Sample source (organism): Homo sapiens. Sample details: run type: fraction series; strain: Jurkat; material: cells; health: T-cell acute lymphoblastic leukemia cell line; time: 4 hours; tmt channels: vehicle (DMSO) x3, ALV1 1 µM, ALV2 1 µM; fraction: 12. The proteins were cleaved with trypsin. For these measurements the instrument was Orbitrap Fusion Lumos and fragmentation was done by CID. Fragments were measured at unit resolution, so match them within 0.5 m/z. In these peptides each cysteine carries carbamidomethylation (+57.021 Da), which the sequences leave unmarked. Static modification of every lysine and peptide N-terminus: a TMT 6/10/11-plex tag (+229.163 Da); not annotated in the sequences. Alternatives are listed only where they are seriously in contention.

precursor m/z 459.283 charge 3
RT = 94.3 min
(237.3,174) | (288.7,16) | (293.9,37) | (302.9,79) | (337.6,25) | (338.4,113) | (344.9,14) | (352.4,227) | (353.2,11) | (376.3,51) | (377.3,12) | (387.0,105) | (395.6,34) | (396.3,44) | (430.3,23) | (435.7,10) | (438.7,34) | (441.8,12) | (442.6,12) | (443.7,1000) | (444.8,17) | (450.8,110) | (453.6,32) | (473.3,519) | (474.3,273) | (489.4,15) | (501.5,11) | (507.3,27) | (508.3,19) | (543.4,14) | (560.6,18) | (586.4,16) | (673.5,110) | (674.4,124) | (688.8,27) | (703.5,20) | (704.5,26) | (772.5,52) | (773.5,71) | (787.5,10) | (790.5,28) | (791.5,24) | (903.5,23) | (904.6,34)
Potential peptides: {"YNPVSLPK": "99%"}
Elemental formula: C59[13C]8H108N12[15N]2O16
Theoretical neutral mass: 1374.8277 Da
Share of listed intensity explained: 67%
Source protein: Ubiquitin carboxyl-terminal hydrolase CYLD (CYLD, Q9NQC7)
Position in protein: 835-842
Organism: Homo sapiens
Peak labels: y2++ 237.3 | b4++ 352.4 | y1 376.3 | y1 13C 377.3 | y5++ 387.0 | b5++ 395.6 | b6-H2O++ 443.7 | y2 473.3 | b2 507.3 | y4 673.5 | y5 772.5 | b5-NH3 773.5 | b5 790.5 | b6 903.5